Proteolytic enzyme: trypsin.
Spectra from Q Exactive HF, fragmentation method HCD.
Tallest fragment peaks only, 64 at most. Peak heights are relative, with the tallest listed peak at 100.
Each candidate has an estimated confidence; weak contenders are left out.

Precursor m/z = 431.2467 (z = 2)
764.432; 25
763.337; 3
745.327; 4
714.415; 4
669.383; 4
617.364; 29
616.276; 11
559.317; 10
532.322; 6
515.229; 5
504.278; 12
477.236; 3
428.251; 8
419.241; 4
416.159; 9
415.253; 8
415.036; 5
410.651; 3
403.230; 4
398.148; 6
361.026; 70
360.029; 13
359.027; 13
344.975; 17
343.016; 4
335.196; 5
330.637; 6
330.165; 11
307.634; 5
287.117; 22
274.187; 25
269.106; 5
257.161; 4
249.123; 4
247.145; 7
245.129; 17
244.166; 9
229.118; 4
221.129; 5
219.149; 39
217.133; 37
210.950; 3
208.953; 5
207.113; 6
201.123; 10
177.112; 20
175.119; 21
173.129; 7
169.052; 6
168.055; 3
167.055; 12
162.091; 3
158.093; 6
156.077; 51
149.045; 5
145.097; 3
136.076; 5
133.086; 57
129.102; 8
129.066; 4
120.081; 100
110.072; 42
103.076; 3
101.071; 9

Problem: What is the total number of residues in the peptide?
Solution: It contains 7 residues.

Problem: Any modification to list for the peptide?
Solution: Negative.

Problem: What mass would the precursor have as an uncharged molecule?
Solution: 860.479 Da; that is (m/z − 1.00728) times 2.

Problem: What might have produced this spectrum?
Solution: PFLTEVR
Confidence: 0.99
Other possibilities: none in contention

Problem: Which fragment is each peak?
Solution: 175.119 y1 +R | 274.187 y2 +V | 403.230 y3 +E | 504.278 y4 +T | 617.364 y5 +L | 764.432 y6 +F | 245.129 b2 +PF | 158.093 y1-NH3 | 257.161 y2-NH3 | 217.133 a2 | 330.165 int. TEV | 120.081 Imm-F

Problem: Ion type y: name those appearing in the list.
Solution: y1, y2, y3, y4, y5 and y6.

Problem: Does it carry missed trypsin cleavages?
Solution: It has none.

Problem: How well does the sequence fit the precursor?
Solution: Calculated m/z 431.2451 implies an error of +3.8 ppm.

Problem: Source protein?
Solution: Dynein-1-alpha heavy chain, flagellar inner arm I1 complex (DHC1, Q9SMH3), residues 1584 to 1590; number of other genes with the same peptide: 1.